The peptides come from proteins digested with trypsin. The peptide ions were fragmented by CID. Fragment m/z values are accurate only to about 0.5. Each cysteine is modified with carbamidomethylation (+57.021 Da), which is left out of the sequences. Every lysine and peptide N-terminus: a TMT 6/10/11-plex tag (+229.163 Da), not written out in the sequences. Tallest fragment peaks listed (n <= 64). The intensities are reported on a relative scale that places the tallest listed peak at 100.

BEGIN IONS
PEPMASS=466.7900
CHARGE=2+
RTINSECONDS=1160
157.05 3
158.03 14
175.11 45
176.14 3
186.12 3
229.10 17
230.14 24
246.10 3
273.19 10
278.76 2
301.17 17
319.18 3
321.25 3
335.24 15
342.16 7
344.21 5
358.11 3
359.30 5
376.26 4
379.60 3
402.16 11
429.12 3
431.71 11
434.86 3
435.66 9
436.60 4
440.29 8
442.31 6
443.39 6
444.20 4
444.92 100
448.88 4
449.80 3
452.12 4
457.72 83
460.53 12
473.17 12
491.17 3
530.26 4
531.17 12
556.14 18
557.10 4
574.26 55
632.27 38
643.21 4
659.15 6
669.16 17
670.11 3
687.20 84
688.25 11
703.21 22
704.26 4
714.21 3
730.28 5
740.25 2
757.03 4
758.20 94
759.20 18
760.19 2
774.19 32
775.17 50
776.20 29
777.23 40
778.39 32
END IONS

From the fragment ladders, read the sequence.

Taking the precursor at m/z 466.7900 with its charge of 2+, we get a neutral mass of 931.565 Da.

y ladder as read from the C-terminus, with water plus a proton (19.018) as the base:
y1 175.11: +156.09 = R
y2 246.10: +70.99 = A
y3 359.30: +113.20 = L/I
y5 531.17: +171.87 = a gap (could be A + T, or D + G, in either order)
y6 632.27: +101.10 = T
Delta mass, final y ion to intact peptide (MH+): 300.30 = A with the terminal +229.16

Stepping through the b ions from the N-terminus, beginning from a proton (1.007):
b1 301.17: +300.16 = A with the terminal +229.16
b2 402.16: +100.99 = T
b3 473.17: +71.01 = A
b4 574.26: +101.09 = T
b5 687.20: +112.94 = L/I
b6 758.20: +71.00 = A
Step from the final b ion to the whole peptide (MH+ - H2O): 156.36 = R

The sequence assigned to this spectrum is ATATLAR, and its computed mass is 931.565 Da. These steps cannot tell L from I.

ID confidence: confident
Identified fragments: 157.05: y1-H2O, 158.03: y1-NH3, 175.11: y1, 229.10: y2-NH3, 246.10: y2, 273.19: a1, 301.17: b1, 342.16: y3-NH3, 359.30: y3, 402.16: b2, 442.31: y4-H2O, 457.72: prec-H2O 2+, 473.17: b3, 531.17: y5, 556.14: b4-H2O, 557.10: b4-H2O isotope, 574.26: b4, 632.27: y6, 687.20: b5, 688.25: b5 isotope, 758.20: b6, 759.20: b6 isotope